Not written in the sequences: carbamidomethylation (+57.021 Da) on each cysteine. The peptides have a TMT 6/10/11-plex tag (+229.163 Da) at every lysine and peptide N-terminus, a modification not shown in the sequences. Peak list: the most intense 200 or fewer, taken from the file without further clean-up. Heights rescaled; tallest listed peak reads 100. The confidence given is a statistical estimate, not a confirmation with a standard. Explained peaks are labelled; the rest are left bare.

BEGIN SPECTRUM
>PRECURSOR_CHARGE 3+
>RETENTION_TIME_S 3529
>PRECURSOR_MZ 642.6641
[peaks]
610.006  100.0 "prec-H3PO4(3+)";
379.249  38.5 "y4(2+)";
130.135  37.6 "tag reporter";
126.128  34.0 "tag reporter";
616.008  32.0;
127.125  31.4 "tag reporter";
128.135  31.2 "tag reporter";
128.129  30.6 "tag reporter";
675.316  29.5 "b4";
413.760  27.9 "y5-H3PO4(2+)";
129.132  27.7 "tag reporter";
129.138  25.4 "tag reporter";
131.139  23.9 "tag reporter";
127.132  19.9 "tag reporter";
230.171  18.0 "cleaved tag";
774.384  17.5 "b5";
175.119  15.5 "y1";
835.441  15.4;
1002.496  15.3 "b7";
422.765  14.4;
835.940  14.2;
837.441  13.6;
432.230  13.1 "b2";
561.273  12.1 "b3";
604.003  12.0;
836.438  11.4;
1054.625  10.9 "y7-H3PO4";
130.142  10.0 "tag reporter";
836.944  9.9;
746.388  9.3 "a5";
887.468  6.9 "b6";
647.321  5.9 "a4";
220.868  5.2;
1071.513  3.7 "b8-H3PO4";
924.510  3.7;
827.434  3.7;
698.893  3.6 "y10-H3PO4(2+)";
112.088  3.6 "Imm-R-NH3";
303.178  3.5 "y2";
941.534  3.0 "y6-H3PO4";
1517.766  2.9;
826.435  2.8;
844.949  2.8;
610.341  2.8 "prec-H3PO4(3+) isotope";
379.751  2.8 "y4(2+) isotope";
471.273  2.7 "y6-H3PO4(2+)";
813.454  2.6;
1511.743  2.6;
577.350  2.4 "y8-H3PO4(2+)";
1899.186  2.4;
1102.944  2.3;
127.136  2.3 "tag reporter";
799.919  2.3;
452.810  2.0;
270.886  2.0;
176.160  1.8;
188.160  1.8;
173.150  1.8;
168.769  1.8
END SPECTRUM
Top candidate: SDENVLDS[Phospho]PKQR (0.99)
Bond coverage: 9 of 11
Protein: Bridge-like lipid transfer protein family member 1 (Bltp1, A2AAE1)
Residues: 1348-1359
Protein's organism: Mus musculus
Neutral mass: 1924.970 Da

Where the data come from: Taxon: Mus musculus. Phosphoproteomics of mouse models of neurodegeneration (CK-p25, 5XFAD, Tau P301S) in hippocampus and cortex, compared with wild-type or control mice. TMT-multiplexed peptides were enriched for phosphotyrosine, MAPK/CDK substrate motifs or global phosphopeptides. Recorded for this sample: method: TMT labelled, phosphopeptide enrichment, LC-MS/MS. The protein sample was treated with trypsin for digestion. Fragmentation = HCD.